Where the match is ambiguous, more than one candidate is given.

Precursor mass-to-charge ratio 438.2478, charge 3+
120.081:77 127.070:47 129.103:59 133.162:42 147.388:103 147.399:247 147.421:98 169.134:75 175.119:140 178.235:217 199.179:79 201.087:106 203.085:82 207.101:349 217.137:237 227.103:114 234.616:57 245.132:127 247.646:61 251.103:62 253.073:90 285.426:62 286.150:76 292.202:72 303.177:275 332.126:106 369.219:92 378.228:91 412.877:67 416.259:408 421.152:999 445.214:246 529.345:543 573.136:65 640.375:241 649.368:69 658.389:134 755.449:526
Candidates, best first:
  LMAELPELLQR - 0.99
Molecular formula: C58H101N15O17S | Theoretical neutral mass: 1311.7221 Da | Precursor mass error: -0.4 ppm | Share of listed intensity explained: 54% | Cleavages seen: 8 of 10 | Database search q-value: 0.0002 | Order not fixed by the main ion series: L1-M2, A3-E4
Ions assigned:
y4 529.35
y6 755.45
y3 416.26
y2 303.18
b4 445.21
y5-18 640.38
a2 217.14
y1 175.12
y5 658.39
b2 245.13
internal-PE 227.10
internal-AE 201.09
internal-MAE 332.13
y6-18^2+ 369.22
y6^2+ 378.23
internal-MA 203.09
y2-17 286.15

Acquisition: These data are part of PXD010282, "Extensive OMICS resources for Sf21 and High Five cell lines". The study covers Spodoptera frugiperda and Trichoplusia ni. Proteolysis: trypsin. Peaks come from MaxQuant's processed lists, in which most multiply charged fragments are given as 1+.